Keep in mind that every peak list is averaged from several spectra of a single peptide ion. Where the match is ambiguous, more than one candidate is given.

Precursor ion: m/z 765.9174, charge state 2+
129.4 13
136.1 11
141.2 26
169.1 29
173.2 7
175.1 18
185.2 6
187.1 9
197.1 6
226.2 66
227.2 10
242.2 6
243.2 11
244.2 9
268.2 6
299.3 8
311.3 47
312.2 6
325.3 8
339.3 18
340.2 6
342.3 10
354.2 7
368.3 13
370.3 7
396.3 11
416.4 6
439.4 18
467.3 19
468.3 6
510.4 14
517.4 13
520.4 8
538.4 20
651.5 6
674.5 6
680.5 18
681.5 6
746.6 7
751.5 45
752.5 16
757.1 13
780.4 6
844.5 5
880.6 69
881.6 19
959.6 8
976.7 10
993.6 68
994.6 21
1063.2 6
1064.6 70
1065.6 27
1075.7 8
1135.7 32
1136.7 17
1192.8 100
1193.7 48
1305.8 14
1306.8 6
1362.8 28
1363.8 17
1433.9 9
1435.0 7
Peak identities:
m/z 175.1: y1+ +R
m/z 416.4: y4+ +AAV
m/z 517.4: y5+ +T
m/z 680.5: y6+ +Y
m/z 751.5: y7+ +A
m/z 880.6: y8+ +E
m/z 993.6: y9+ +L
m/z 1064.6: y10+ +A
m/z 1135.7: y11+ +A
m/z 1192.8: y12+ +G
m/z 1305.8: y13+ +L
m/z 1362.8: y14+ +G
m/z 1433.9: y15+ +A
m/z 169.1: b2+ +PA
m/z 226.2: b3+ +G
m/z 339.3: b4+ +L
m/z 396.3: b5+ +G
m/z 467.3: b6+ +A
m/z 538.4: b7+ +A
m/z 651.5: b8+ +L
m/z 976.7: y9-NH3+
m/z 520.4: b7-H2O+
m/z 141.2: a2+
m/z 311.3: a4+
m/z 368.3: a5+
m/z 439.4: a6+
m/z 510.4: a7+
m/z 757.1: prec-H2O++
m/z 136.1: immonium Y
m/z 468.3: b6+ M+1
m/z 681.5: y6+ M+1
m/z 752.5: y7+ M+1
m/z 881.6: y8+ M+1
m/z 994.6: y9+ M+1
m/z 1065.6: y10+ M+1
m/z 1136.7: y11+ M+1
m/z 1193.7: y12+ M+1
m/z 1306.8: y13+ M+1
m/z 1363.8: y14+ M+1
m/z 1435.0: y15+ M+1
Putative peptide: PAGLGAALEAYTAAVR
Match probability: 99%
Mods: none; Monoisotopic mass: 1529.8202 Da; Share of listed intensity explained: 85%; Backbone bonds with an ion: 13 of 15; Stretches of unproven order: A13-V15

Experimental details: This sample is of Zea mays origin. Fragmentation was done with HCD. Fragment masses are of low resolution, good to about 0.5 m/z.